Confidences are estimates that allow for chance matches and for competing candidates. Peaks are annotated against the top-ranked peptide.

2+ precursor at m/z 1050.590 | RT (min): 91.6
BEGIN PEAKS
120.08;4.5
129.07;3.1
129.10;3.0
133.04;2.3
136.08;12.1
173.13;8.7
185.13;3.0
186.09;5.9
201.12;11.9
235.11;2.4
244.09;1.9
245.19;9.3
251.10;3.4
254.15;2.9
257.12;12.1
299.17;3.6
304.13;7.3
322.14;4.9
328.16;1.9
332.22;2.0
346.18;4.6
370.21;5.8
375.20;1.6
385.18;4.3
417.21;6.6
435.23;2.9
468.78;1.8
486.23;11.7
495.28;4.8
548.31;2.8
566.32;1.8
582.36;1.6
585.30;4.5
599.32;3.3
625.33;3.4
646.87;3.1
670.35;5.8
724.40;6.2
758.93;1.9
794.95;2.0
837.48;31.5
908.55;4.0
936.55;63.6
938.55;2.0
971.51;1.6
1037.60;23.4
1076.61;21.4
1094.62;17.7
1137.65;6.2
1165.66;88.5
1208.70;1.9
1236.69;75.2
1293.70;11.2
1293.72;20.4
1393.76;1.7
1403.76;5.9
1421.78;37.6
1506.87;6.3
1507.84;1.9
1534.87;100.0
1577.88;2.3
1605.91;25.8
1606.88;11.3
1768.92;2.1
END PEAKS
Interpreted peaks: 245.19 -> y2 +LL; 332.22 -> y3 +S; 495.28 -> y4 +Y; 566.32 -> y5 +A; 625.33 -> b5; 724.40 -> b6 +V; 837.48 -> b7 +L; 936.55 -> b8 +V; 1037.60 -> b9 +T; 1094.62 -> b10 +G; 1165.66 -> b11 +A; 1236.69 -> b12 +A; 1293.72 -> b13 +G; 1421.78 -> b14 +Q; 1534.87 -> b15 +I; 1605.91 -> b16 +A; 548.31 -> y5-H2O; 1076.61 -> b10-H2O; 1403.76 -> b14-H2O; 758.93 -> b15-H2O²⁺; 794.95 -> b16-NH3²⁺; 908.55 -> a8; 1208.70 -> a12; 1506.87 -> a15; 129.07 -> int. GA; 173.13 -> int. VT-CO; 185.13 -> int. IA; 186.09 -> int. GQ; 201.12 -> int. VT; 235.11 -> int. AY; 251.10 -> int. YS; 257.12 -> int. AGQ; 299.17 -> int. GQI; 304.13 -> int. AYS-H2O; 322.14 -> int. AYS; 328.16 -> int. AAGQ; 370.21 -> int. AGQI; 435.23 -> int. IAYS; 136.08 -> imm(Y)
Shortlist:
1) (ac)-SEPIRVLVTGAAGQIAYSLL (0.99)
Mods: acetylation on the N-terminus; Chemical formula: C95H158N24O29; Calculated mass: 2099.1627 Da; Intensity explained: 86%; Bonds covered: 14 of 19; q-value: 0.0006; From protein: Malate dehydrogenase, cytoplasmic (Mdh1, P14152); Position in protein: 2-21; Order taken from the database: S1-R5

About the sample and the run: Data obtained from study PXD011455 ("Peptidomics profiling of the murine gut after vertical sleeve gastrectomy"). Origin (species): Mus musculus. Sample conditions: extract: 80% acetonitrile supernatant, HLB solid phase extraction, reduced and alkylated peptides. Undigested sample; no protease applied. The experiment used Q Exactive as its mass spectrometer.